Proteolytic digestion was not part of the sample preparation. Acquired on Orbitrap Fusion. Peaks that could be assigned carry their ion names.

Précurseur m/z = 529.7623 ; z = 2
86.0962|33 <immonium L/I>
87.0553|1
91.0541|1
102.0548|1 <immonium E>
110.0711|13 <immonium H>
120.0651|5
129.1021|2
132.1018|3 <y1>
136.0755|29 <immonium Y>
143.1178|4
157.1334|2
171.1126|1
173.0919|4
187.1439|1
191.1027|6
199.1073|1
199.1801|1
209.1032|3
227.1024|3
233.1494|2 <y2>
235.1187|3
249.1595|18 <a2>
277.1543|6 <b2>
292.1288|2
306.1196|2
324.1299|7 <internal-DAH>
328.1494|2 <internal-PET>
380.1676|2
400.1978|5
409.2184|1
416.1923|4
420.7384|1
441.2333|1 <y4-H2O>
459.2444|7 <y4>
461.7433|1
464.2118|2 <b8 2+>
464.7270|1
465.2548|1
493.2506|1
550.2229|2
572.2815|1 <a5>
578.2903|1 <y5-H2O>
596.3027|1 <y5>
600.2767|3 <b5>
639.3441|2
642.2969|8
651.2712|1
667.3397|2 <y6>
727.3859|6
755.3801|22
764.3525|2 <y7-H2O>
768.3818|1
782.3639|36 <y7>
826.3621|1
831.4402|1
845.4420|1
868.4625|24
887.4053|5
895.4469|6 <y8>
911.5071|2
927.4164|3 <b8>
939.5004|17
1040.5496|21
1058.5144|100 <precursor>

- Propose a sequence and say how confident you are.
  YIDAHPETI
Confidence in the match: near certain, 99%

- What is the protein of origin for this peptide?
  Inositol-tetrakisphosphate 1-kinase (ITPK1, Q13572), residues 84 to 92.

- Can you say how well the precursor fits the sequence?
  Theoretical m/z 529.7613; mass error +1.9 ppm.

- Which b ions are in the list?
  b2, b5 and b8.

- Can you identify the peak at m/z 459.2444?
  Peak m/z 459.2444 -> y4: the last 4 residues (PETI), charge 1+.